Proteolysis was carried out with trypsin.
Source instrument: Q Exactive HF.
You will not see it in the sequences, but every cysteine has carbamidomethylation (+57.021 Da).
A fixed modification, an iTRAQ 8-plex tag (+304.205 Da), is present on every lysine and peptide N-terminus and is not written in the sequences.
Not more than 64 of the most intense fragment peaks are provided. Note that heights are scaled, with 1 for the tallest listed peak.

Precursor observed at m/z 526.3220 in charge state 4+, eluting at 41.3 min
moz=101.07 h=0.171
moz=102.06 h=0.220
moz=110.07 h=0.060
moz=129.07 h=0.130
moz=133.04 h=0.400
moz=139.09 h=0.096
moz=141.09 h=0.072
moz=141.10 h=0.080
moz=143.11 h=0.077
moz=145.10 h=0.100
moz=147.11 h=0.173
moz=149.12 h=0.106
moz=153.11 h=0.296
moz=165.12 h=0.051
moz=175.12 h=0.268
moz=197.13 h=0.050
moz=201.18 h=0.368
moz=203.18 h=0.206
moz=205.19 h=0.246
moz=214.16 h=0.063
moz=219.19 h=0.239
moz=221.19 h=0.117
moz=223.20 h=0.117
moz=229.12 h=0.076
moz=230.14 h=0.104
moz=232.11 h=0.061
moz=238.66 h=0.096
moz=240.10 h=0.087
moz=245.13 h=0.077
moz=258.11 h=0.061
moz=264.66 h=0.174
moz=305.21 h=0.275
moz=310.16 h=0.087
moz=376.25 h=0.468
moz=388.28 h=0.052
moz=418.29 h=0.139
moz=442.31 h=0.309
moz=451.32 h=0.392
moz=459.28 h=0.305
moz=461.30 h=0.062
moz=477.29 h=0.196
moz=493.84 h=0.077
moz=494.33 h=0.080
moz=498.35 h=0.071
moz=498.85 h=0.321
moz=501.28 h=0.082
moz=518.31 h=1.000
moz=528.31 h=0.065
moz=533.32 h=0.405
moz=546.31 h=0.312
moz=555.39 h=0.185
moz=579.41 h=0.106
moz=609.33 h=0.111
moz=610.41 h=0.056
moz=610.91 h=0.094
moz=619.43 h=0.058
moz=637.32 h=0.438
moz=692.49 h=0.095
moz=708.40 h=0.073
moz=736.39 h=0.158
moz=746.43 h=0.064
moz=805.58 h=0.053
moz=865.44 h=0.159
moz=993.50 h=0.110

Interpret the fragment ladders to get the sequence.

Taking the precursor at m/z 526.3220 with its charge of 4+, we get a neutral mass of 2101.259 Da.

The b ions, taken from the N-terminus, build up from a proton (1.007):
b1 376.25: +375.24 = A with the terminal +304.21
b2 477.29: +101.04 = T
b3 637.32: +160.03 = C(+57.02)
b4 736.39: +99.07 = V
b5 865.44: +129.05 = E
b6 993.50: +128.06 = Q
Going from the last b ion to the whole peptide (MH+ minus water): 1090.76 = a stretch that the mass alone does not identify

That gives ATCVEQ[1090.76]; these steps do not settle the rest.

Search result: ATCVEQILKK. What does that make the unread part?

The gap of 1090.76 is ILK(+304.21)K(+304.21), calculated 1090.769.
Total: 2101.270 Da calculated, 2101.259 Da from the precursor.

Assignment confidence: near certain, 99%
Fragment assignments:
| m/z | ion |
|---|---|
| 451.32 | y(1) |
| 442.31 | y(2)^2+ |
| 498.85 | y(3)^2+ |
| 555.39 | y(4)^2+ |
| 619.43 | y(5)^2+ |
| 376.25 | b(1) |
| 477.29 | b(2) |
| 637.32 | b(3) |
| 736.39 | b(4) |
| 865.44 | b(5) |
| 993.50 | b(6) |
| 610.91 | y(5)-NH3^2+ |
| 459.28 | b(2)-H2O |
| 609.33 | a(3) |
| 101.07 | imm. Q |
| 102.06 | imm. E |
| 133.04 | imm. C(cam) |
| 305.21 | tag ion |